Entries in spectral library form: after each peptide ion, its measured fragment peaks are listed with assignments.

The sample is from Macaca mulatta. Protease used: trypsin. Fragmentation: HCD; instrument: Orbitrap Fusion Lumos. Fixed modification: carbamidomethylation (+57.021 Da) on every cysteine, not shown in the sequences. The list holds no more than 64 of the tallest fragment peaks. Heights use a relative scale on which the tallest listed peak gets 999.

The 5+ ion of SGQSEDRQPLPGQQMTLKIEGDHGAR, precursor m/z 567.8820
(162.087 31)
(183.149 73)
(186.087 28) int GQ
(220.622 29) y4 2+
(273.120 54) b3
(283.140 72) int PGQ
(303.178 38) y3
(357.165 41)
(389.179 37)
(399.709 64)
(400.205 37)
(411.200 43) int PGQQ
(427.709 34) y8 2+
(435.223 84)
(435.474 69)
(436.184 42) b8-NH3 2+
(440.237 148) y4
(444.694 105) b8 2+
(484.217 34) b9-H2O 2+
(484.710 32) b9-NH3 2+
(491.758 51) y9 2+
(493.221 101) b9 2+
(522.932 39)
(527.254 57)
(535.669 46)
(535.766 98)
(535.869 29)
(536.071 29)
(540.758 37) b10-H2O 2+
(548.292 31)
(549.764 57) b10 2+
(573.959 44)
(574.290 99)
(579.962 999) y16 3+
(598.823 58) y11 2+
(612.286 92) y6
(616.269 96)
(643.293 27)
(664.343 79) y12 2+
(669.338 27)
(709.346 32)
(719.862 41) y13-NH3 2+
(727.302 60)
(728.370 73) y13 2+
(739.368 40)
(741.329 166) y7
(756.372 42)
(760.326 29) b7
(765.892 28)
(792.398 40) y14 2+
(798.410 35)
(820.912 165) y15 2+
(826.406 104)
(854.412 122) y8
(860.415 30)
(860.931 49) y16-NH3 2+
(861.421 47)
(869.439 369) y16 2+
(871.357 32) b8-NH3
(884.467 32)
(888.381 251) b8
(982.506 44) y9
(1098.517 61) b10
(1298.644 32)
Confidence: near certain

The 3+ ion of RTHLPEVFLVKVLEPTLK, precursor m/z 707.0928
(173.128 87)
(178.215 999)
(201.124 93)
(231.663 89)
(274.409 102)
(318.179 122)
(339.240 111)
(367.699 124) b6 2+
(417.235 313) b7 2+
(458.298 397) y4
(464.302 169) y8 2+
(476.776 167)
(490.770 579) b8 2+
(508.304 190) b4
(547.313 239) b9 2+
(547.813 243) b9 2+ isotope
(582.860 100)
(596.853 134) b10 2+
(700.422 200) y6
(701.422 329) prec-NH3 3+
(710.436 182) b12 2+
(734.390 155) b6
(735.384 127)
(783.893 114)
(799.491 433) y7
(806.470 129)
(808.431 109)
(831.494 208) b14 2+
(833.456 204) b7
(860.930 119)
(922.029 159) b16-NH3 2+
(927.588 426) y8
(928.574 184)
(977.050 107)
(980.530 344) b8
(997.533 104)
(1026.672 201) y9
(1093.604 237) b9
(1187.654 150)
(1192.684 372) b10
Confidence: near certain

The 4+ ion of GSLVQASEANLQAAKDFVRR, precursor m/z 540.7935
(175.119 117) y1
(178.201 505)
(178.221 915)
(183.149 574)
(185.165 152)
(201.103 179)
(211.108 104)
(211.144 207)
(217.083 186)
(228.135 177)
(240.134 814) b3-H2O
(246.127 285)
(246.154 122)
(257.140 235)
(258.144 334) b3
(274.122 242)
(285.135 406)
(329.221 196)
(331.208 189)
(345.223 174)
(371.178 152)
(417.208 147)
(431.207 142)
(439.919 103) y11 3+
(474.272 120)
(481.784 195) y8 2+
(482.277 137)
(500.604 137)
(531.282 140)
(535.618 149) y14 3+
(545.304 260)
(545.809 272) y9 2+
(559.297 116) y15 3+
(559.634 237)
(568.292 430)
(574.280 152)
(590.316 99)
(595.986 634)
(596.316 999)
(602.351 296) y10 2+
(625.340 169) b7-H2O
(647.361 103)
(659.371 305) y11 2+
(660.385 120)
(686.881 147)
(694.892 637) y12 2+
(704.847 428)
(708.375 153)
(737.475 102)
(759.412 370) y13 2+
(761.395 216)
(762.414 123)
(793.419 155)
(794.422 499) y14-NH3 2+
(795.426 672)
(802.930 762) y14 2+
(823.394 291)
(838.447 674) y15 2+
(871.568 128)
(893.965 151) y16-NH3 2+
(902.485 128) y16 2+
(942.496 522)
(1135.577 467)
(1165.185 102)
Confidence: near certain